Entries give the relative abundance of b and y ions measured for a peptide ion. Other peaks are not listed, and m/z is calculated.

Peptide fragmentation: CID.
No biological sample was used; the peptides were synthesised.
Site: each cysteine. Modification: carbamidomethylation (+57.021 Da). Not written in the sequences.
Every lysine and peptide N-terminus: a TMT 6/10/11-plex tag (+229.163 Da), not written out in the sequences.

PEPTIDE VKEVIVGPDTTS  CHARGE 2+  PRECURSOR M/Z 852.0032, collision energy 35
> 1374.768 ; intensité 4 = y11
> 1183.781 ; intensité 21 = b7
> 1126.760 ; intensité 44 = b6
> 1027.692 ; intensité 33 = b5
> 914.608 ; intensité 15 = b4
> 888.467 ; intensité 1 = y9
> 815.539 ; intensité 15 = b3
> 799.482 ; intensité 100 = b11(2+)
> 789.399 ; intensité 15 = y8
> 748.958 ; intensité 30 = b10(2+)
> 698.434 ; intensité 68 = b9(2+)
> 687.888 ; intensité 4 = y11(2+)
> 686.497 ; intensité 5 = b2
> 676.315 ; intensité 19 = y7
> 592.394 ; intensité 26 = b7(2+)
> 577.246 ; intensité 16 = y6
> 563.884 ; intensité 22 = b6(2+)
> 520.225 ; intensité 8 = y5
> 423.172 ; intensité 1 = y4
> 329.239 ; intensité 5 = b1

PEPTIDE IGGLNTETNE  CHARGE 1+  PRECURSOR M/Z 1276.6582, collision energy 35
> 1129.605 ; intensité 30 = b9
> 1015.562 ; intensité 27 = b8
> 934.411 ; intensité 8 = y9
> 914.514 ; intensité 100 = b7
> 785.472 ; intensité 43 = b6
> 684.424 ; intensité 58 = b5
> 570.381 ; intensité 32 = b4
> 492.194 ; intensité 2 = y4
> 457.297 ; intensité 27 = b3
> 400.276 ; intensité 15 = b2

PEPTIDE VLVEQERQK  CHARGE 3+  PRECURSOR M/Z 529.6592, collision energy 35
> 1258.732 ; intensité 1 = y8
> 1145.648 ; intensité 1 = y7
> 1083.636 ; intensité 1 = b7
> 1046.579 ; intensité 2 = y6
> 927.535 ; intensité 20 = b6
> 917.537 ; intensité 2 = y5
> 798.492 ; intensité 20 = b5
> 789.478 ; intensité 2 = y4
> 670.434 ; intensité 82 = b4
> 660.435 ; intensité 6 = y3
> 629.869 ; intensité 100 = y8(2+)
> 606.351 ; intensité 19 = b8(2+)
> 573.327 ; intensité 22 = y7(2+)
> 542.322 ; intensité 51 = b7(2+)
> 541.391 ; intensité 52 = b3
> 504.334 ; intensité 60 = y2
> 459.272 ; intensité 88 = y5(2+)
> 442.323 ; intensité 49 = b2
> 395.243 ; intensité 5 = y4(2+)
> 376.276 ; intensité 64 = y1
> 330.721 ; intensité 55 = y3(2+)
> 329.239 ; intensité 27 = b1
> 252.671 ; intensité 3 = y2(2+)
> 188.642 ; intensité 4 = y1(2+)

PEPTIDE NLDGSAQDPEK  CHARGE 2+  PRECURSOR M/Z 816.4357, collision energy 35
> 1288.658 ; intensité 2 = y10
> 1256.596 ; intensité 3 = b10
> 1175.574 ; intensité 3 = y9
> 1060.547 ; intensité 18 = y8
> 1030.500 ; intensité 84 = b8
> 1003.526 ; intensité 1 = y7
> 916.494 ; intensité 3 = y6
> 915.473 ; intensité 4 = b7
> 845.457 ; intensité 1 = y5
> 787.415 ; intensité 3 = b6
> 717.398 ; intensité 3 = y4
> 716.378 ; intensité 3 = b5
> 629.346 ; intensité 1 = b4
> 602.371 ; intensité 100 = y3
> 572.324 ; intensité 30 = b3
> 457.297 ; intensité 3 = b2
> 376.276 ; intensité 12 = y1
> 344.213 ; intensité 3 = b1

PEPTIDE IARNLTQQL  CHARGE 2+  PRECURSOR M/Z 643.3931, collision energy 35
> 1154.684 ; intensité 1 = b8
> 1026.626 ; intensité 24 = b7
> 943.532 ; intensité 30 = y8
> 898.567 ; intensité 12 = b6
> 872.495 ; intensité 5 = y7
> 797.519 ; intensité 9 = b5
> 716.394 ; intensité 1 = y6
> 684.435 ; intensité 6 = b4
> 577.846 ; intensité 100 = b8(2+)
> 570.393 ; intensité 12 = b3
> 513.817 ; intensité 43 = b7(2+)
> 489.267 ; intensité 1 = y4
> 472.270 ; intensité 2 = y8(2+)
> 449.787 ; intensité 8 = b6(2+)
> 414.291 ; intensité 6 = b2
> 399.263 ; intensité 4 = b5(2+)
> 388.219 ; intensité 1 = y3
> 343.254 ; intensité 12 = b1
> 342.721 ; intensité 6 = b4(2+)
> 260.160 ; intensité 4 = y2

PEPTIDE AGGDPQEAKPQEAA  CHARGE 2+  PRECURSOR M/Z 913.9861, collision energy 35
> 1526.765 ; intensité 3 = y13
> 1469.743 ; intensité 1 = y12
> 1312.726 ; intensité 18 = b9
> 1297.695 ; intensité 100 = y10
> 1072.584 ; intensité 5 = y8
> 955.468 ; intensité 8 = b8
> 943.541 ; intensité 12 = y7
> 884.431 ; intensité 11 = b7
> 872.504 ; intensité 10 = y6
> 869.462 ; intensité 21 = b13(2+)
> 833.944 ; intensité 28 = b12(2+)
> 769.422 ; intensité 9 = b11(2+)
> 755.389 ; intensité 6 = b6
> 705.393 ; intensité 1 = b10(2+)
> 656.867 ; intensité 27 = b9(2+)
> 530.277 ; intensité 93 = b4
> 515.246 ; intensité 6 = y5
> 415.250 ; intensité 4 = b3
> 358.229 ; intensité 2 = b2
> 301.207 ; intensité 2 = b1

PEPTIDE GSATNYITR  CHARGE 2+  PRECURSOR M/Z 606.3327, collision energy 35
> 1037.547 ; intensité 49 = b8
> 936.499 ; intensité 72 = b7
> 925.474 ; intensité 20 = y8
> 838.442 ; intensité 18 = y7
> 823.415 ; intensité 100 = b6
> 767.405 ; intensité 19 = y6
> 666.357 ; intensité 11 = y5
> 660.351 ; intensité 82 = b5
> 552.314 ; intensité 28 = y4
> 546.308 ; intensité 18 = b4
> 463.241 ; intensité 12 = y8(2+)
> 445.261 ; intensité 16 = b3
> 419.725 ; intensité 3 = y7(2+)
> 389.251 ; intensité 9 = y3
> 374.224 ; intensité 15 = b2
> 287.192 ; intensité 11 = b1
> 276.167 ; intensité 7 = y2
> 175.119 ; intensité 11 = y1

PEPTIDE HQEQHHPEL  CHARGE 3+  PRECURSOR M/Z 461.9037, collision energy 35
> 889.448 ; intensité 6 = b5
> 760.374 ; intensité 1 = y6
> 752.389 ; intensité 1 = b4
> 632.315 ; intensité 1 = y5
> 626.805 ; intensité 9 = b8(2+)
> 624.330 ; intensité 3 = b3
> 562.283 ; intensité 1 = b7(2+)
> 513.757 ; intensité 39 = b6(2+)
> 509.241 ; intensité 3 = y8(2+)
> 495.288 ; intensité 3 = b2
> 445.212 ; intensité 100 = y7(2+)
> 380.690 ; intensité 3 = y6(2+)
> 376.698 ; intensité 2 = b4(2+)
> 367.229 ; intensité 7 = b1
> 358.197 ; intensité 20 = y3
> 312.669 ; intensité 4 = b3(2+)
> 261.145 ; intensité 1 = y2
> 248.132 ; intensité 4 = y4(2+)